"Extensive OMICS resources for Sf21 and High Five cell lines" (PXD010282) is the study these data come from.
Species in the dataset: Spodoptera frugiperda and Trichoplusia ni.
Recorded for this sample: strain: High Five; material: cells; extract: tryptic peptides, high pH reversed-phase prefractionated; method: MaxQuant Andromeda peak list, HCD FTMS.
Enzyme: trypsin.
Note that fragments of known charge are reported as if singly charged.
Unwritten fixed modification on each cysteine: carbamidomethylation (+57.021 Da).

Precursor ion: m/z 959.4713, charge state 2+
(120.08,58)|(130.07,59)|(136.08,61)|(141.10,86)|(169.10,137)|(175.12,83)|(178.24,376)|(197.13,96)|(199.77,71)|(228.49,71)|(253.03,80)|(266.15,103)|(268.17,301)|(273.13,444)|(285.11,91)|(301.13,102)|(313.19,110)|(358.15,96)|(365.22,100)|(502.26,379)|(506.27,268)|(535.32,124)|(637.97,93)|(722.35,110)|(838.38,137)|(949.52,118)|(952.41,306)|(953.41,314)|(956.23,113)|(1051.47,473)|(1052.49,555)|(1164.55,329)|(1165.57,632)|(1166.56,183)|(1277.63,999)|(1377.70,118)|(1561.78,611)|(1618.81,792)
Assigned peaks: 175.12 = y1, 506.27 = y4, 722.35 = y6, 952.41 = y8, 1051.47 = y9, 1164.55 = y10, 1277.63 = y11, 301.13 = b2, 358.15 = b3, 949.52 = b9-NH3, 273.13 = a2, 136.08 = immonium Y, 953.41 = y8 M+1
Top candidate: NWGPSVLLVDDTDYAPR
Estimated confidence: 99%
Lower-ranked matches: nothing close
Modified residues: none | Elemental formula: C86H128N22O28 | Calculated mass: 1916.9268 Da | Precursor mass error: +0.6 ppm | Bonds covered: 9 of 16 | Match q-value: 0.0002 | Protein match: Large ribosomal subunit protein uL4m (LOC113497612, A0A7E5VXE2) | Location: 204-220 | Species: Trichoplusia ni | Measured neutral mass: 1916.928 Da